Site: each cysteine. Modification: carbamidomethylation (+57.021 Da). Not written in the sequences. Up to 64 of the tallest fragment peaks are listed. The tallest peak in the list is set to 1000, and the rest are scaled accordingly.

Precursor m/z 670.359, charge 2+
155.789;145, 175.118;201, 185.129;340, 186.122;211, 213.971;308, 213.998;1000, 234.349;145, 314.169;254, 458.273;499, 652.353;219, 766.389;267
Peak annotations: y1 +R at 175.12, y4 +PSV at 458.27, y6 +GH at 652.35, y7 +N at 766.39, b2 +IA at 185.13, b3 +E at 314.17
Candidate sequences: {"IAEFLNGHPSVR": "almost certain, 99%"}
Mods: none | Backbone bonds with an ion: 6 of 11 | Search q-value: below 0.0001 | Measured neutral mass: 1338.703 Da | Order not fixed by the main ion series: I1-A2, F4-L5, G7-H8, P9-V11

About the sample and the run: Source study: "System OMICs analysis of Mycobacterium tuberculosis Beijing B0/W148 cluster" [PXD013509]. This one is from Mycobacterium tuberculosis. Recorded for this sample: material: cells; medium: Middlebrook 7H9 with OADC; extract: whole-cell lysate, in-gel trypsin digest. Digestion enzyme: trypsin. The mass spectrometer used for acquisition was Q Exactive.